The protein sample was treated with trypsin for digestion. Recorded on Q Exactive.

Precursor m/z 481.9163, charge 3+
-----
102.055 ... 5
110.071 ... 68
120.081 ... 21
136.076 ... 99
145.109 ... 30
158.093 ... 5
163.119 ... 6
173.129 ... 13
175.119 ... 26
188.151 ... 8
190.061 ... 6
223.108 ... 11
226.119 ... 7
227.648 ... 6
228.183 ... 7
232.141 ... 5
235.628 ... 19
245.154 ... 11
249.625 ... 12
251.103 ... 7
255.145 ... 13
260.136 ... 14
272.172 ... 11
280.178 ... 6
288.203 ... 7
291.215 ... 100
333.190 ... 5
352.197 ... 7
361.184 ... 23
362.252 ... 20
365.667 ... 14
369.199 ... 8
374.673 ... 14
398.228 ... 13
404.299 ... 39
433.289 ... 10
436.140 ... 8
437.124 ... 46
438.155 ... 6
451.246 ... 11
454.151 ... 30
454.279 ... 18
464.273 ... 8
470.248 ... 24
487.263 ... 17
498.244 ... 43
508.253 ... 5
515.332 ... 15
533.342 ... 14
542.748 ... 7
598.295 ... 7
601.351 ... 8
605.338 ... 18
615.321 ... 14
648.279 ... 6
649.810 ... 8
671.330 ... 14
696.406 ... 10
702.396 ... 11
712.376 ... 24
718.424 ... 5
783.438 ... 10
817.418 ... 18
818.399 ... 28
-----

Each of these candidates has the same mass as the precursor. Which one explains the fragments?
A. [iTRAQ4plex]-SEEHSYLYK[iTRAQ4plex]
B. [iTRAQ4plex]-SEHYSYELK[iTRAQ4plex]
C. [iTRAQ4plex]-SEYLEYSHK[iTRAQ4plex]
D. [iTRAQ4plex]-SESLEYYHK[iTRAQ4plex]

Choice B ([iTRAQ4plex]-SEHYSYELK[iTRAQ4plex]). Totals of matched b and y ions: 4 for A, 10 for B, 3 for C and 3 for D.

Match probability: 99%
Fragment annotation: 102.055 (immonium E), 110.071 (immonium H), 136.076 (immonium Y), 145.109 (cleaved tag), 223.108 (internal YS-CO), 232.141 (b1), 249.625 (b3++), 251.103 (internal YS), 291.215 (y1), 333.190 (a2), 361.184 (b2), 365.667 (b5-H2O++), 374.673 (b5++), 404.299 (y2), 470.248 (a3), 498.244 (b3), 515.332 (y3-H2O), 533.342 (y3), 598.295 (y8-NH3++), 696.406 (y4), 783.438 (y5)